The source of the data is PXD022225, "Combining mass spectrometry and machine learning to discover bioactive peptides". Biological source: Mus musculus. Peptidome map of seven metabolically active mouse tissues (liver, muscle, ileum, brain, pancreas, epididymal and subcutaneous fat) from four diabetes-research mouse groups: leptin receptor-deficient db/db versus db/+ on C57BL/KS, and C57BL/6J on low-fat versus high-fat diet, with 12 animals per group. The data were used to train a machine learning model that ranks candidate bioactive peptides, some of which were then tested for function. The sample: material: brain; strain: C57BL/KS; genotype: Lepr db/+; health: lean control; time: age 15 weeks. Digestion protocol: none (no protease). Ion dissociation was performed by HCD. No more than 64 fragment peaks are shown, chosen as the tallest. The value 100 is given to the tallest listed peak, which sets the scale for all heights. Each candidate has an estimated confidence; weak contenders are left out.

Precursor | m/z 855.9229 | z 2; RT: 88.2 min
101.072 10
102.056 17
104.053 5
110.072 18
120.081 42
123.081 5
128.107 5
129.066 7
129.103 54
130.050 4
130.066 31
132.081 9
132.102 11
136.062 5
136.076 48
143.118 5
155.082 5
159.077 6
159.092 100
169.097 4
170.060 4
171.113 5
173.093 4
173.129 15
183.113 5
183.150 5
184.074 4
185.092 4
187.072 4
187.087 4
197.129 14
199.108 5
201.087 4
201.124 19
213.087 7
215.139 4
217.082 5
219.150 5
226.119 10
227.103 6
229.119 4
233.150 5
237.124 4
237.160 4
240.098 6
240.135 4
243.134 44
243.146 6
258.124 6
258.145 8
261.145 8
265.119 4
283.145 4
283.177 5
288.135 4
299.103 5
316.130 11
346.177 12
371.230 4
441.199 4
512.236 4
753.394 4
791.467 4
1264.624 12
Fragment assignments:
mz,ion
132.102,y1+
261.145,y2+
201.124,b2+
753.394,b6+
1264.624,b11+
243.134,y2-H2O+
183.113,b2-H2O+
346.177,b3-H2O+
173.129,a2+
159.077,internal-DA-CO
185.092,internal-PD-CO
187.072,internal-DA
213.087,internal-PD
229.119,internal-DI
237.124,internal-TY-CO
243.146,internal-NK
258.124,internal-AW
265.119,internal-TY
288.135,internal-WE-CO
316.130,internal-WE
441.199,internal-PDID
512.236,internal-PDIDA
102.056,imm(E)
120.081,imm(F)
136.076,imm(Y)
159.092,imm(W)
Peptide: VTYFNKPDIDAWEL
P(correct): 90%
Precursor error: +0.7 ppm
Share of listed intensity explained: 58%
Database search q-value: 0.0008
Protein match: Cytochrome c oxidase subunit 5A, mitochondrial (Cox5a, P12787)
Position in protein: 53-66
Species: Mus musculus
Neutral mass: 1709.831 Da